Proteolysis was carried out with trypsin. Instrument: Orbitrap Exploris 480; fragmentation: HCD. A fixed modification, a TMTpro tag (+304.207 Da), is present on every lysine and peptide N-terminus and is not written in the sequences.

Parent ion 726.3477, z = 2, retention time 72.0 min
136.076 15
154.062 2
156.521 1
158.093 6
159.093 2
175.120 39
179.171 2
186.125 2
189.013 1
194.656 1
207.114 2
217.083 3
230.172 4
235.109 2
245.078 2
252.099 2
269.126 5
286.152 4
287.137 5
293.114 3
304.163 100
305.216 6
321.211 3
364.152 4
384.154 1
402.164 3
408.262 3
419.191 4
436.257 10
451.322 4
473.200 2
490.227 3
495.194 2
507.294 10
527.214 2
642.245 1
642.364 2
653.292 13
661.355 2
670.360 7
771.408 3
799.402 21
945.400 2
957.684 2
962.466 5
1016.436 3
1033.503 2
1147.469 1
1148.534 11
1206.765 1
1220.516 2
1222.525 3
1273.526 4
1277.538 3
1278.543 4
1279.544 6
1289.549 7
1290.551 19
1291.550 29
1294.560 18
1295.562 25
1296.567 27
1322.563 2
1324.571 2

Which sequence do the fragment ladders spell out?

The 2+ precursor ion, m/z 726.3477, has neutral mass 1450.681 Da.

The y-ion series, read from the C-terminus, with a start of 19.018 (water plus a proton):
y1 175.120: +156.102 = R
y2 304.163: +129.043 = E
y3 419.191: +115.028 = D
y4 490.227: +71.036 = A
y5 653.292: +163.065 = Y
y7 945.400: +292.108 = perhaps E + Y (order unknown)
y8 1016.436: +71.036 = A
MH+ minus the last y ion: 435.25 = M with the terminal +304.21

From the N-terminus, the b series, with one proton (1.007) as its origin:
b1 436.257: +435.250 = M with the terminal +304.21
b2 507.294: +71.037 = A
b3 670.360: +163.066 = Y
b4 799.402: +129.042 = E
b5 962.466: +163.064 = Y
b6 1033.503: +71.037 = A
b7 1148.534: +115.031 = D
(MH+ - H2O) less the final b ion: 285.14 = perhaps E + R, or V + W (order unknown)

It matches MAYEYADER, which is 1450.672 Da by calculation.

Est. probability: 99%
Peak labels:
136.08 → imm Y
158.09 → y1-NH3+
175.12 → y1+
207.11 → internal-AY-CO
217.08 → internal-DE-CO
235.11 → internal-AY
245.08 → internal-DE
286.15 → y2-H2O+
287.14 → y2-NH3+
293.11 → internal-YE
304.16 → y2+
305.22 → cleaved tag
364.15 → internal-AYE
402.16 → y3-NH3+
408.26 → a1+
419.19 → y3+
436.26 → b1+
473.20 → y7++
490.23 → y4+
507.29 → b2+
527.21 → internal-AYEY
642.36 → a3+
653.29 → y5+
670.36 → b3+
771.41 → a4+
799.40 → b4+
945.40 → y7+
962.47 → b5+
1016.44 → y8+
1033.50 → b6+
1148.53 → b7+